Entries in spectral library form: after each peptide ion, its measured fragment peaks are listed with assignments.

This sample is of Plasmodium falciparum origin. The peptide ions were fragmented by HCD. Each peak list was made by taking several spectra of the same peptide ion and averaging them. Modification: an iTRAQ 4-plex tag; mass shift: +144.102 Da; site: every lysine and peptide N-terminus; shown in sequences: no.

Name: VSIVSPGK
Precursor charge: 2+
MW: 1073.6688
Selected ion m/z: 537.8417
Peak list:
peak 110.071 / 7
peak 136.076 / 13
peak 145.109 / 41 intact tag
peak 147.113 / 5
peak 175.119 / 3
peak 216.183 / 10 a1+
peak 228.183 / 4
peak 244.178 / 13 b1+
peak 281.051 / 14
peak 291.215 / 38 y1+
peak 299.062 / 8
peak 301.200 / 3
peak 313.199 / 5 b2-H2O+
peak 331.210 / 18 b2+
peak 348.236 / 15 y2+
peak 378.248 / 26
peak 388.222 / 5
peak 392.264 / 4
peak 398.288 / 4
peak 405.257 / 6
peak 416.038 / 4
peak 416.299 / 17 a3+
peak 426.283 / 13 b3-H2O+
peak 445.290 / 100 y3+
peak 462.280 / 8
peak 514.311 / 5 y4-H2O+
peak 515.369 / 4 a4+
peak 520.291 / 8
peak 528.839 / 7 p-H2O++
peak 529.302 / 23
peak 532.322 / 82 y4+
peak 543.362 / 22 b4+
peak 612.384 / 10 b5-H2O+
peak 630.395 / 11 b5+
peak 631.390 / 41 y5+
peak 744.475 / 9 y6+
peak 817.457 / 12
peak 831.506 / 43 y7+
peak 930.571 / 28
peak 932.499 / 3
Probability correct: 0.99